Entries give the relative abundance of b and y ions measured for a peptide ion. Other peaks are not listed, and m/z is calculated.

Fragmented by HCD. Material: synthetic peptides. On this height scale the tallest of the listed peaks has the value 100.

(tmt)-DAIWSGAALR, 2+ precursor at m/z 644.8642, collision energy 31
175.119 71 y1
288.203 6 y2
345.197 47 b1
416.234 44 b2
487.299 12 y5
529.318 76 b3
574.331 27 y6
715.398 33 b4
760.410 71 y7
802.430 22 b5
859.451 42 b6
873.494 41 y8
930.488 62 b7
944.531 98 y9
1001.525 100 b8
1114.609 41 b9

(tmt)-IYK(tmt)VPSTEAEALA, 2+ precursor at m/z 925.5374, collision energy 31
203.139 3 y2
343.254 5 b1
506.318 2 b2
573.868 3 b6++
624.392 3 b7++
688.913 19 b8++
724.432 19 b9++
788.953 77 b10++
824.472 100 b11++
863.576 5 b3
881.014 30 b12++
888.431 2 y9
962.644 9 b4

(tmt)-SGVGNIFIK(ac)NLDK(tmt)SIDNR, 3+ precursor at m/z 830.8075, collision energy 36
175.119 14 y1
289.162 100 y2
317.202 10 b1
374.224 4 b2
404.189 5 y3
473.292 11 b3
481.285 37 y6++
517.273 5 y4
530.314 7 b4
595.341 6 y8++
604.305 6 y5
644.357 42 b5
652.362 6 y9++
737.415 8 y10++
757.441 39 b6
904.509 26 b7
924.033 5 y13++
961.563 13 y6
1017.593 12 b8
1087.610 7 y17++
1101.630 28 b16++
1158.652 17 b17++
1303.717 7 y9
1473.822 7 y10

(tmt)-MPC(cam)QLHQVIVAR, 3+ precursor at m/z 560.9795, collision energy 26
175.119 23 y1
345.224 8 y3
361.211 15 b1
411.751 62 y7++
458.309 31 y4
468.293 15 y8++
498.751 62 b6++
557.377 54 y5
562.781 92 b7++
612.315 46 b8++
618.294 15 b3
660.864 23 y11++
668.857 15 b9++
685.436 100 y6
746.353 38 b4
822.494 46 y7
859.437 69 b5
935.578 8 y8

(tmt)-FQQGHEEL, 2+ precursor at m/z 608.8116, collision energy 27
132.102 3 y1
377.239 2 b1
390.187 3 y3
414.222 31 b5++
478.743 75 b6++
505.297 3 b2
527.246 4 y4
543.264 100 b7++
584.267 3 y5
633.356 5 b3
690.377 9 b4
827.436 9 b5
956.479 2 b6

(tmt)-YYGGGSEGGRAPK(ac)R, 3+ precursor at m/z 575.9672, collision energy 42
175.119 98 y1
221.642 10 y3++
345.224 10 y2
363.722 5 y6++
392.233 88 y7++
393.234 74 b1
442.277 100 y3
456.754 6 y8++
513.314 78 y4
528.781 7 y10++
556.297 38 b2
557.292 7 y11++
585.802 38 y12++
607.294 35 b10++
613.318 42 b3
642.812 10 b11++
667.334 72 y13++
670.340 45 b4
727.361 73 b5
776.391 13 b13++
814.393 30 b6
943.436 14 b7

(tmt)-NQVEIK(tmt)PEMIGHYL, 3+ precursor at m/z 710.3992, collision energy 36
132.102 1 y1
295.165 12 y2
344.213 5 b1
432.224 7 y3
472.272 9 b2
489.246 4 y4
571.340 6 b3
585.866 58 b6++
634.392 2 b7++
698.914 42 b8++
700.383 11 b4
715.407 2 y10++
764.434 50 b9++
813.467 6 b5
820.976 36 b10++
849.487 100 b11++
918.016 5 b12++
1170.725 2 b6

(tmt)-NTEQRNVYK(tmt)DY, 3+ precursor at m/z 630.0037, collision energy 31
182.081 2 y1
297.108 2 y2
344.213 7 b1
429.735 18 b5++
445.261 9 b2
486.757 9 b6++
536.291 4 b7++
574.303 73 b3
593.825 4 y7++
617.823 4 b8++
654.366 24 y3
657.854 100 y8++
722.375 7 y9++
772.899 11 y10++
817.429 40 y4
916.498 16 y5
1030.541 18 y6

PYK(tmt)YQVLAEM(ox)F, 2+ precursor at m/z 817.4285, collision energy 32
166.086 11 y1
261.123 8 b2
313.122 62 y2
442.164 8 y3
455.255 44 b5++
504.789 59 b6++
561.331 23 b7++
596.850 25 b8++
618.381 59 b3
661.371 18 b9++
734.889 21 b10++
781.445 34 b4
909.503 88 b5
1008.572 100 b6
1121.656 80 b7
1192.693 49 b8
1321.735 41 b9